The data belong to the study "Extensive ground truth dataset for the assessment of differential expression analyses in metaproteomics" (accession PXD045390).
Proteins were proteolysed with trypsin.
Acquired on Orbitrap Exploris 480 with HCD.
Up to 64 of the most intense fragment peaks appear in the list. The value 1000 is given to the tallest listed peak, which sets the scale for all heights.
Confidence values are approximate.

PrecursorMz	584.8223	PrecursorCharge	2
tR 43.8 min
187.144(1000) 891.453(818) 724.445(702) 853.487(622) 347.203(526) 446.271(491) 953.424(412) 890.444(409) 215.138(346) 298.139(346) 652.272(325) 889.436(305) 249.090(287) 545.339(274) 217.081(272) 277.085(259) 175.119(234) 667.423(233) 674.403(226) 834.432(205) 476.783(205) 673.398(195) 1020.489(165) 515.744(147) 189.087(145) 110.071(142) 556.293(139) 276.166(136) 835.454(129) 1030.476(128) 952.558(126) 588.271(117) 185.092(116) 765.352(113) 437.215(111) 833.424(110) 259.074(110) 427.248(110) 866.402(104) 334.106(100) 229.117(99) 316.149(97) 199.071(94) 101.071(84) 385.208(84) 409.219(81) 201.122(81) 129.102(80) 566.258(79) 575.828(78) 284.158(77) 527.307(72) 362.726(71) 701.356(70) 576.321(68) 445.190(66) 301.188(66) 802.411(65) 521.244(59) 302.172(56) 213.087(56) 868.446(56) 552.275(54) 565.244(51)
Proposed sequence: DTVEGPIRGPK
Certainty: near certain
PTMs: none
Chemical formula: C50H85N15O17
Bonds covered: 6 of 10
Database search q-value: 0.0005
Precursor neutral mass: 1167.630 Da
Residues the ladder does not order: P6-R8, G9-K11
Matched peaks:
ion	m/z
y1-H2O	129.102
a2	189.087
b2-H2O	199.071
b2	217.081
y3-NH3	284.158
b3-H2O	298.139
y3	301.188
b3	316.149
y7^2	362.726
y8^2	427.248
b4	445.190
y9^2	476.783
y10^2	527.307
y6	667.423
y7	724.445
y8	853.487
b8	868.446
y9	952.558